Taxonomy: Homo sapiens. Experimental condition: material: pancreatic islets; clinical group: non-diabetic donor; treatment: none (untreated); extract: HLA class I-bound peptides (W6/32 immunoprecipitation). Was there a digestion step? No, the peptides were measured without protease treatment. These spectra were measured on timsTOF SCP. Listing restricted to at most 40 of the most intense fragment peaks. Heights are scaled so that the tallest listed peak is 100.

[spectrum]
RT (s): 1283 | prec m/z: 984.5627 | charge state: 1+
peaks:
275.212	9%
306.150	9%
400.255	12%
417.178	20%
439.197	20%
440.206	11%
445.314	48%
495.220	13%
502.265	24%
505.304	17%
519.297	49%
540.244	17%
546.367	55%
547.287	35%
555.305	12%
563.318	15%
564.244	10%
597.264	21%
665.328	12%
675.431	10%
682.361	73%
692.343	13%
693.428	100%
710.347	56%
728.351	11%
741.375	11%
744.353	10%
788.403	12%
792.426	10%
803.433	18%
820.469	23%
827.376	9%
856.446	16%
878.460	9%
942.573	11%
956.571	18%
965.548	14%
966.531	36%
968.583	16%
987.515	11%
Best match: YQFTGIKK
ID confidence: 99%
Competing matches: none
PTMs: none; Chemical formula: C47H73N11O12; Calculated mass: 983.5440 Da; Precursor error: +11.6 ppm; Share of listed intensity explained: 54%; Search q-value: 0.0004; Precursor neutral mass: 983.555 Da
Marked peaks: 275.212: y2 | 445.314: y4 | 546.367: y5 | 693.428: y6 | 439.197: b3 | 540.244: b4 | 597.264: b5 | 710.347: b6 | 675.431: y6-H2O | 692.343: b6-H2O | 682.361: a6 | 966.531: precursor-H2O | 400.255: TGIK internal | 440.206: b3+i